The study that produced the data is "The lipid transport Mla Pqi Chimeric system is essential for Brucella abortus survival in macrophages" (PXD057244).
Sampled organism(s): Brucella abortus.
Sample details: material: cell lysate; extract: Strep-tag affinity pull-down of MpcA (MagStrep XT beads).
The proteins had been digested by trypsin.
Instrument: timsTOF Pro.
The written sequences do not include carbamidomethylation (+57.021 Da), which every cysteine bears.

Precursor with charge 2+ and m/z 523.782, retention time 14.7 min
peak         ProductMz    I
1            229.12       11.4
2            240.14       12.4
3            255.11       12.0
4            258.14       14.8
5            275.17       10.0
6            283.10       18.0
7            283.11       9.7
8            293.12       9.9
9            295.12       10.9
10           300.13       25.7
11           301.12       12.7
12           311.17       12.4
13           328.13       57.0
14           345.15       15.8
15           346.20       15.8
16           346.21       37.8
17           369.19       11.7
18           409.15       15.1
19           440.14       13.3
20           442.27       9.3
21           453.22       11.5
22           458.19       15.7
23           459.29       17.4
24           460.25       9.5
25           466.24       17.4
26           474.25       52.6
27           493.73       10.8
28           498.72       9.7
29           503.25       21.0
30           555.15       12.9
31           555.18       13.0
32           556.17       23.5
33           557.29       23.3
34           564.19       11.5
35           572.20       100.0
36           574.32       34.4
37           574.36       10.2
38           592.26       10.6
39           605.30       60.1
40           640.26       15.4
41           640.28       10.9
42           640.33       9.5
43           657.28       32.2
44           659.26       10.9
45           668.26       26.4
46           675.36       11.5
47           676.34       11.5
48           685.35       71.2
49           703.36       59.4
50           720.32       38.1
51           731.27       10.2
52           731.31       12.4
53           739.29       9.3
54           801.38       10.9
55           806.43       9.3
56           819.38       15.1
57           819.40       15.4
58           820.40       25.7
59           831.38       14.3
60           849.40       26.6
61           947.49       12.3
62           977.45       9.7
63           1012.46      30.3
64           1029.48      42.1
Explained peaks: 605.30 is y5, 720.32 is y6 +D, 819.40 is y7 +V, 947.49 is y8 +K, 474.25 is y8++, 442.27 is b4, 801.38 is y7-H2O
Top candidate: VKVDPETMK
Match confidence: probable
Theoretical neutral mass: 1045.5478 Da | Backbone bonds with an ion: 4 of 8 | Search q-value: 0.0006 | Protein match: PepSY domain-containing protein (BruAb1_1622, Q57BP2) | Measured neutral mass: 1045.549 Da | Order not shown by the fragments: P5-K9